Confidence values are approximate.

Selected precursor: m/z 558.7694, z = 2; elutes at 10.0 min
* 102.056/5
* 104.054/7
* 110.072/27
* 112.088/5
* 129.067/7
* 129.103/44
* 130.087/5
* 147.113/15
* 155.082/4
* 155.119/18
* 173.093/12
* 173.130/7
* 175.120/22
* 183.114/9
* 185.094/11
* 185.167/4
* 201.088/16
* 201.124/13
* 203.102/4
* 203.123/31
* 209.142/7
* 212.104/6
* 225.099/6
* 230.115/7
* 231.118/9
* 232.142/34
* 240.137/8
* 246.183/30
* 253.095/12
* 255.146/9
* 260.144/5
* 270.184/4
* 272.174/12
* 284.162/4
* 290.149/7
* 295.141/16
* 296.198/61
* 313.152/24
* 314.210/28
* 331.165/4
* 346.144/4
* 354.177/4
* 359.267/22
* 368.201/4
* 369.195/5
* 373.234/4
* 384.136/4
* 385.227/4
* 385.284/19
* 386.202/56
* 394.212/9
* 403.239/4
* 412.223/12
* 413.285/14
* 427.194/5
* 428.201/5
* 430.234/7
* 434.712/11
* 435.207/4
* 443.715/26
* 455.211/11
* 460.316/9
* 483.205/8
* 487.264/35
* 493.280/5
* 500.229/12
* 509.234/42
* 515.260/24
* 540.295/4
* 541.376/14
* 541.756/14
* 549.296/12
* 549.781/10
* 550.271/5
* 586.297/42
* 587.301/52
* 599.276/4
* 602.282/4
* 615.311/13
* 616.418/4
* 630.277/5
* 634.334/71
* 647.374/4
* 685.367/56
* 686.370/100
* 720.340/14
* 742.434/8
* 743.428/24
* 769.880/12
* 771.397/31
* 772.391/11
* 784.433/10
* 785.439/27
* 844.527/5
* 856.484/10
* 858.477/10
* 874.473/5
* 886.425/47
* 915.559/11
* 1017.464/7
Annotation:
104.054	M immonium
110.072	H immonium
112.088	R-NH3 immonium
175.120	y1+
203.123	a2+
231.118	b2+
255.146	y2-NH3+
272.174	y2+
295.141	int(TNP-H2O)
313.152	int(TNP)
346.144	b3+
369.195	y3-NH3+
384.136	int(MDH)
386.202	y6++
434.712	y7-H2O++
435.207	y7-NH3++
443.715	y7++
455.211	a4+
483.205	b4+
487.264	y4+
500.229	y8-H2O++
509.234	y8++
602.282	a5+
630.277	b5+
634.334	y5+
771.397	y6+
886.425	y7+
1017.464	y8+
Proposed sequence: VMDHFTNPR
Reliability: 99%
Mods: none
Formula: C48H73N15O14S
Error: +5.4 ppm
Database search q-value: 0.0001
Protein match: NIF system FeS cluster assembly, NifU-like (DEACI_1487, A0A8S0Y335)
Location: 6-14
Organism: Acididesulfobacillus acetoxydans
Observed mass: 1115.524 Da
Order not shown by the fragments: T6-N7

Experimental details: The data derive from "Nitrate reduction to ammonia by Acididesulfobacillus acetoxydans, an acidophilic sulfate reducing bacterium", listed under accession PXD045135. Material from Acididesulfobacillus acetoxydans was analysed. Sample details: strain: DSM 29876; material: cells; medium: anoxic basal medium with glycerol and yeast extract; time: mid-exponential phase; treatment: nitrate as electron acceptor (20 mM nitrate). The enzyme used for digestion was trypsin. Precursors were fragmented using HCD; instrument: Orbitrap Exploris 480.